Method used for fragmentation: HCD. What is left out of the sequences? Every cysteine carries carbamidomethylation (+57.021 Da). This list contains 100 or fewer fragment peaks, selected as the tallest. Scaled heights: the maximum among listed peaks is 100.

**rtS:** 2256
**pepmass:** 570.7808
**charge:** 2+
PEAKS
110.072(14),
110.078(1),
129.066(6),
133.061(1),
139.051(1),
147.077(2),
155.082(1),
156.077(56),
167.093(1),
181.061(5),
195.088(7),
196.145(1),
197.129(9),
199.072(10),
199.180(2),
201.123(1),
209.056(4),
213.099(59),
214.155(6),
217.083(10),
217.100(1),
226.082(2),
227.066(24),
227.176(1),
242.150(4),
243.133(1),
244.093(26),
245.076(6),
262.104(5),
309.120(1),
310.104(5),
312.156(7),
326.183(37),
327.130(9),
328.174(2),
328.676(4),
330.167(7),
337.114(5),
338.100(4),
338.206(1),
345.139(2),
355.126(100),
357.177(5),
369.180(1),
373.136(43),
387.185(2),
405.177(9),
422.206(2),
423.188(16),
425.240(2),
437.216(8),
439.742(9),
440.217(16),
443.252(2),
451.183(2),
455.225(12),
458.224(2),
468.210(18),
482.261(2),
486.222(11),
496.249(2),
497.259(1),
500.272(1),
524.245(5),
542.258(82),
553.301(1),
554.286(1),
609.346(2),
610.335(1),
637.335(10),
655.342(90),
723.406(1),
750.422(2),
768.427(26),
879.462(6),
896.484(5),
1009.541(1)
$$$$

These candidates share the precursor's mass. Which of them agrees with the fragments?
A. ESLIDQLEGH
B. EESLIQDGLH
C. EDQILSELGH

Answer: C

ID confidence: secure, 99%
What each peak is:
- imm(H), 110.072
- y1, 156.077
- y2-H2O, 195.088
- IL-CO internal, 199.180
- LS internal, 201.123
- y2, 213.099
- QI-CO internal, 214.155
- a2, 217.083
- b2-H2O, 227.066
- IL internal, 227.176
- QI internal, 242.150
- EL internal, 243.133
- DQ internal, 244.093
- b2, 245.076
- LSE-H2O internal, 312.156
- y3, 326.183
- y6++, 328.174
- LSE internal, 330.167
- a3, 345.139
- b3-H2O, 355.126
- DQI internal, 357.177
- b3, 373.136
- SELG internal, 387.185
- y4-H2O, 437.216
- y8-H2O++, 439.742
- ILSE internal, 443.252
- y4, 455.225
- a4, 458.224
- b4-H2O, 468.210
- b4, 486.222
- y9-H2O++, 497.259
- y5-H2O, 524.245
- y5, 542.258
- y6-H2O, 637.335
- y6, 655.342
- y7-H2O, 750.422
- y7, 768.427
- y8-NH3, 879.462
- y8, 896.484